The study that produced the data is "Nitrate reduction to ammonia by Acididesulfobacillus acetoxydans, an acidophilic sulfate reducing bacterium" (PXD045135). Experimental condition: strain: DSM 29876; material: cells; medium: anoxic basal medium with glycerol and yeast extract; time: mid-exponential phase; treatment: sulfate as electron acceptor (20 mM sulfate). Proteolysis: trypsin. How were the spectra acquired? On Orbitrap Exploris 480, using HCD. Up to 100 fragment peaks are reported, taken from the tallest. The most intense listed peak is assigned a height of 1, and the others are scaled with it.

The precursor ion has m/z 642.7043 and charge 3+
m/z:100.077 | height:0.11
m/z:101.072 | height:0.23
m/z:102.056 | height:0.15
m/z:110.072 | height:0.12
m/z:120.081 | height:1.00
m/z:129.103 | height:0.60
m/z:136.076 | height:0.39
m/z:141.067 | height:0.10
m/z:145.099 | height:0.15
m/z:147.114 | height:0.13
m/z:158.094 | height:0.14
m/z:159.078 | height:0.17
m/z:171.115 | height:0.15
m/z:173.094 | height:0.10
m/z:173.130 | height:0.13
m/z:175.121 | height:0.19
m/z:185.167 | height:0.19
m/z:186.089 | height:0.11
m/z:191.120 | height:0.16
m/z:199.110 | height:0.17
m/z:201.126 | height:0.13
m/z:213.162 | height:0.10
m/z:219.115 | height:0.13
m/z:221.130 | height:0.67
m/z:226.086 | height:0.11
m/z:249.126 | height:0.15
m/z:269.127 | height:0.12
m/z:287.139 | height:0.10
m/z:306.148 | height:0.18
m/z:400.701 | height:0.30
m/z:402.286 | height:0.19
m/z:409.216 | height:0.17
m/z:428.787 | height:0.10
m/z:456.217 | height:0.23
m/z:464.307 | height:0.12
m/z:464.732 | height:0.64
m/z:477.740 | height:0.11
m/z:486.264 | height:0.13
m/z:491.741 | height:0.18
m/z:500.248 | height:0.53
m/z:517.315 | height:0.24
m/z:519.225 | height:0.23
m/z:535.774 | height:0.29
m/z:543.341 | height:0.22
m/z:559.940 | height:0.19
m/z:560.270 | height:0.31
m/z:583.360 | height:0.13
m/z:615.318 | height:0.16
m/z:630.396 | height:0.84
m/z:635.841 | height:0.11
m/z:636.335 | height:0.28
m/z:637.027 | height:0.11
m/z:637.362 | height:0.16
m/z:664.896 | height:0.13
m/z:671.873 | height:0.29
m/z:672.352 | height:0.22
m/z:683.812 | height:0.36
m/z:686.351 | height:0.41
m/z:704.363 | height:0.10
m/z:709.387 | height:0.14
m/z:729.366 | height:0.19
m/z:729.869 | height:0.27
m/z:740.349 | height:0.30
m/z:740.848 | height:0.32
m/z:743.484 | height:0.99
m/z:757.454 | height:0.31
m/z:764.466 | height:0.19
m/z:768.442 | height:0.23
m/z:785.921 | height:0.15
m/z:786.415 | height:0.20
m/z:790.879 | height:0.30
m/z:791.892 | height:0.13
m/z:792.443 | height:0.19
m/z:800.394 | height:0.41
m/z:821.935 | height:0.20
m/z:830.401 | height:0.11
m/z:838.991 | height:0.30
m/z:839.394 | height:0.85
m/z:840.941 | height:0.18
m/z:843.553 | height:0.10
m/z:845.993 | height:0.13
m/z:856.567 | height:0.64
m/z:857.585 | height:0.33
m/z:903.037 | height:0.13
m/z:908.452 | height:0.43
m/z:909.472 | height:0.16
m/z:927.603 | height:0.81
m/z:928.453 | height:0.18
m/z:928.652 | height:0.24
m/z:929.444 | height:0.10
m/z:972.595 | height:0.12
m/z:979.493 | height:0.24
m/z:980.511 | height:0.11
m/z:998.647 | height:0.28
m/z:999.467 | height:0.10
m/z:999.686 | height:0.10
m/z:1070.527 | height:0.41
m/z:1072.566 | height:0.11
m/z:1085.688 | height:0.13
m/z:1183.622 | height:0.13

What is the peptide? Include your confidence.
LRSEEANQAALLLDRVK
Certainty: 99%
Close rivals: none close

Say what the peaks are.
immonium Q = 101.072; immonium E = 102.056; y1-H2O = 129.103; y1 = 147.114; b7++ = 400.701; y3 = 402.286; y7++ = 428.787; b8-NH3++ = 456.217; y8++ = 464.307; b8++ = 464.732; b4 = 486.264; b9-NH3++ = 491.741; b9++ = 500.248; y4 = 517.315; b10++ = 535.774; b5 = 615.318; y5 = 630.396; parent-NH3+++ = 637.027; parent-NH3+++ 13C = 637.362; b6 = 686.351; y6 = 743.484; b7 = 800.394; y7 = 856.567; y8 = 927.603; b8 = 928.453; y9 = 998.647; b10 = 1070.527; b11 = 1183.622

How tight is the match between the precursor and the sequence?
The expected m/z is 642.6971, making the error +11.2 ppm.

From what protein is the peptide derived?
5-dehydro-4-deoxy-D-glucuronate isomerase (DEACI_0482, A0A8S0WA91), residues 291 to 307.

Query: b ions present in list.
b4, b5, b6, b7, b8, b9, b10 and b11.

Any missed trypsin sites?
Yes, 2; the enzyme did not cut after R2 and R15.